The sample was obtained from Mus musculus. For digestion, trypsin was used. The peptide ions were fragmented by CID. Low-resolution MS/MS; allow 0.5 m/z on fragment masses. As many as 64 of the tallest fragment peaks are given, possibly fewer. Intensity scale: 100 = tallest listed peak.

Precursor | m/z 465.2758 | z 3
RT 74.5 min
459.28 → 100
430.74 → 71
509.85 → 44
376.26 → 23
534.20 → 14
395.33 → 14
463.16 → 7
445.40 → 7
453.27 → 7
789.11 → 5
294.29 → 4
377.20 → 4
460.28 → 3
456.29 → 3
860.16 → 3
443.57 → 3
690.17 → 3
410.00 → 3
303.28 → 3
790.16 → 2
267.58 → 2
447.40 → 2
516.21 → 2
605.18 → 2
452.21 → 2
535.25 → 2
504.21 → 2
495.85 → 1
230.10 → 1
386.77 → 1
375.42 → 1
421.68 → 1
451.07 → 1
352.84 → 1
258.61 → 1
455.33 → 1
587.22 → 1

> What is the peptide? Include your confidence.
(+229.16)-ISMEVAASK(+229.16), secure, 99%

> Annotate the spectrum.
376.26 [y1]; 463.16 [y2]; 534.20 [y3]; 267.58 [y3++]; 303.28 [y4++]; 690.17 [b4]; 789.11 [b5]; 395.33 [b5++]; 860.16 [b6]; 430.74 [b6++]; 509.85 [b8++]; 516.21 [y3-H2O]; 459.28 [precursor-H2O+++]; 377.20 [y1 13C]; 535.25 [y3 13C]; 790.16 [b5 13C]

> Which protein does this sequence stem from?
1-acyl-sn-glycerol-3-phosphate acyltransferase gamma (Agpat3, Q9D517), residues 187 to 195.

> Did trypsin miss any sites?
No missed cleavages.